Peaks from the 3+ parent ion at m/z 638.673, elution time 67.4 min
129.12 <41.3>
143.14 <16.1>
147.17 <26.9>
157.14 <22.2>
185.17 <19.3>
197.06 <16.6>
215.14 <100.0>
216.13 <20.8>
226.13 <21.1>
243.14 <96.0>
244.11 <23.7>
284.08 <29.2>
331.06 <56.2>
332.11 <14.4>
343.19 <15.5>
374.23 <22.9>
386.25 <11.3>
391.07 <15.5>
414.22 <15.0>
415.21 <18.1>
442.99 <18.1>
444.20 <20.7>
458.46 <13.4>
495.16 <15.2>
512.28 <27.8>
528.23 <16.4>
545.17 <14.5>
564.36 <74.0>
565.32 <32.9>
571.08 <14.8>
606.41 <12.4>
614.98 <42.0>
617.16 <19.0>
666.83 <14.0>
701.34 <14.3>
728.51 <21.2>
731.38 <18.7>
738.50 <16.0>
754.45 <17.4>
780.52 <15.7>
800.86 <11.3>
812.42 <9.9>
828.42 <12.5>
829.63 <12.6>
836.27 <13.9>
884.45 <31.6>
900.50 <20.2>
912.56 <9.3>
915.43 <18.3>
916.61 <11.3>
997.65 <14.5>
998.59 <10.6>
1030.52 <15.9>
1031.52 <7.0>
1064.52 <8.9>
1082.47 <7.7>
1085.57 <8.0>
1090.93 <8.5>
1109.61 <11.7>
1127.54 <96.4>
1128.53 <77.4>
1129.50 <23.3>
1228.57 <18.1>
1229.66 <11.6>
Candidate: LEICNLTPDALNKDGLGK, secure
Modified residues: none; Chemical formula: C82H140N22O28S; Calculated monoisotopic mass: 1912.9928 Da; Share of listed intensity explained: 50%; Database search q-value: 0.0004; Protein: Calpain-1 catalytic subunit (capn11.L, Q6PAF2); Organism: Xenopus laevis; Precursor neutral mass: 1912.997 Da; Order not shown by the fragments: L1-E2, I3-C4, N5-L6, A10-L11, N12-D14, G15-G17
Identified fragments: y1 = 147.17 | y4 = 374.23 | y7 = 731.38 | y9 = 915.43 | y9++ = 458.46 | y10 = 1030.52 | y11 = 1127.54 | y11++ = 564.36 | y12 = 1228.57 | y12++ = 614.98 | y14++ = 728.51 | b2 = 243.14 | y1-H2O = 129.12 | y11-H2O = 1109.61 | a2 = 215.14 | b8 or b17++ = 884.45 | y9 isotope = 916.61 | y10 isotope = 1031.52 | y11 isotope = 1128.53 | y12 isotope = 1229.66

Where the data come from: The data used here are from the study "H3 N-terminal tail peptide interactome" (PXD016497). The sample was prepared from Xenopus laevis. Experimental condition: material: egg extract; extract: biotinylated H3.3 N-terminal tail peptide pull-down, streptavidin beads. The enzyme used for digestion was trypsin. These are HCD spectra acquired on Orbitrap Fusion. Fragment masses are of low resolution, good to about 0.5 m/z.